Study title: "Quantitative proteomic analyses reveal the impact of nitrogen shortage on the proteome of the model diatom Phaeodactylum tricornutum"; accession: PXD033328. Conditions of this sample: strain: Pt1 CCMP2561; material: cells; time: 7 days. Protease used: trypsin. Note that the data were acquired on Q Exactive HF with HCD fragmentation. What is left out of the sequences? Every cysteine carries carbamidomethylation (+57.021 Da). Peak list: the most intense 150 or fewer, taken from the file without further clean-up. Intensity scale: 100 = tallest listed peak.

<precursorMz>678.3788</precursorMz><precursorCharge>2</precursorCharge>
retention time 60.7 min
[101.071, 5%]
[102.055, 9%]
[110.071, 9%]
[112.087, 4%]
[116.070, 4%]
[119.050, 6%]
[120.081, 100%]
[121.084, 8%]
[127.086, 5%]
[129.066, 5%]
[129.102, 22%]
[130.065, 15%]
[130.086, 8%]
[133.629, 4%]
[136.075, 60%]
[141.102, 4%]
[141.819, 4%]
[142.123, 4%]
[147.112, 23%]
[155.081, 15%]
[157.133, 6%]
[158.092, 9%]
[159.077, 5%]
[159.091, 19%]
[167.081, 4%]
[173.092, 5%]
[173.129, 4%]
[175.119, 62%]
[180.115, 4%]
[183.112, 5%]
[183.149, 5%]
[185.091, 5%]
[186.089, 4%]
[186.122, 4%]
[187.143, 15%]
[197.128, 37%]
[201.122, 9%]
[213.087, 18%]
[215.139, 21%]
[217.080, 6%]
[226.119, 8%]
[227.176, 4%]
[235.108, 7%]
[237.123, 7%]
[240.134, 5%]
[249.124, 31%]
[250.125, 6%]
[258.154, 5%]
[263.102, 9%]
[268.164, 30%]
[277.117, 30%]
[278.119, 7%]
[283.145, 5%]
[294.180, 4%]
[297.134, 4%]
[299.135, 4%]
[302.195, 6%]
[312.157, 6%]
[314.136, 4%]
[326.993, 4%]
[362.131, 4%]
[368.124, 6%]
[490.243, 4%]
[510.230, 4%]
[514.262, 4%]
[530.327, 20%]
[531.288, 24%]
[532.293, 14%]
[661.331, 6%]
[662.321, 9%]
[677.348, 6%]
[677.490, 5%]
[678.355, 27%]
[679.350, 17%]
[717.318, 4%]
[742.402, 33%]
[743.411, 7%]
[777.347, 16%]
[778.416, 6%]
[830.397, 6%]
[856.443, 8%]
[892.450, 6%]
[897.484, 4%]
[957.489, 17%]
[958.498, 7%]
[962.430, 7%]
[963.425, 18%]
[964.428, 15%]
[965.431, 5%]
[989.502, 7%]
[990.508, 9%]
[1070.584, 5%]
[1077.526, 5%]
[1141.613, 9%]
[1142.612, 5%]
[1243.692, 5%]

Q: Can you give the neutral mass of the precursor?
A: 1354.743 Da. Working: subtract the proton mass 1.00728 from the m/z, then multiply by 2.

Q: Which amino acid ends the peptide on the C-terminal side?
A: R, arginine.

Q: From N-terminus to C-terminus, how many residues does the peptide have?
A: Length: 12 residues.

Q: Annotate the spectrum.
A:
175.119  y1
197.128  b2-H2O
742.402  y6
268.164  b3-H2O
215.139  b2
530.327  y4
957.489  y8
187.143  a2
1141.613  y10
102.055  imm. E
158.092  y1-NH3
856.443  y7
958.498  y8 iso1
743.411  y6 iso1
1142.612  y10 iso1
1070.584  y9
112.087  imm. R-NH3

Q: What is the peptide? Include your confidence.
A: ITALTNPDLLER
Match probability: 0.99

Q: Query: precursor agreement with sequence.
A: Compared with the calculated m/z (678.3801), the error amounts to -1.9 ppm.

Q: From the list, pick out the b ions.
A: b2.